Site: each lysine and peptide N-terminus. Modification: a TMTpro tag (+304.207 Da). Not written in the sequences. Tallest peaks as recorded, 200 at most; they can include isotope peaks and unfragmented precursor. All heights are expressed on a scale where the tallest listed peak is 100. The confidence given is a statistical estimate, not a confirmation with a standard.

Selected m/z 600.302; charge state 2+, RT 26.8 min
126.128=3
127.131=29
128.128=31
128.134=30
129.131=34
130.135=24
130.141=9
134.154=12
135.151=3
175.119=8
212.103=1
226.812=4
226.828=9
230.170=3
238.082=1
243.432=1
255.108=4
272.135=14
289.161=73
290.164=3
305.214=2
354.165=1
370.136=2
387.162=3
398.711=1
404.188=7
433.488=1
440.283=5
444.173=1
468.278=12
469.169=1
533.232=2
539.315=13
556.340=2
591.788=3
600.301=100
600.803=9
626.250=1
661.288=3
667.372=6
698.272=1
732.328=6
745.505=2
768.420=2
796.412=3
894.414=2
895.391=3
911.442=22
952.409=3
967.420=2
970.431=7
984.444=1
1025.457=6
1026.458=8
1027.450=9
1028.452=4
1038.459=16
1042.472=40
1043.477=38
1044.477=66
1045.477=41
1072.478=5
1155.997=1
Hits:
1. YAQEDNR (confidence 0.99)
Mods: only the fixed ones
Elemental formula: C44[13C]7H79N13[15N]2O18
Monoisotopic mass: 1198.5903 Da
Bond coverage: 6 of 6
Residues the ladder does not order: none
Identified fragments: tag reporter at 126.128, tag reporter at 127.131, tag reporter at 128.128, tag reporter at 128.134, tag reporter at 129.131, tag reporter at 130.135, tag reporter at 130.141, tag reporter at 134.154, tag reporter at 135.151, y1 at 175.119, y2-NH3 at 272.135, y2 at 289.161, y2 M+1 at 290.164, whole tag at 305.214, y3-NH3 at 387.162, y3 at 404.188, a1 at 440.283, int AQED at 444.173, b1 at 468.278, y4 at 533.232, b2 at 539.315, parent-NH3++ at 591.788, parent++ at 600.301, parent++ M+1 at 600.803, y5 at 661.288, b3 at 667.372, y6 at 732.328, a4 at 768.420, b4 at 796.412, b5-NH3 at 894.414, b5 at 911.442

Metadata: Proteolytic enzyme: trypsin. Instrument: Orbitrap Fusion Lumos.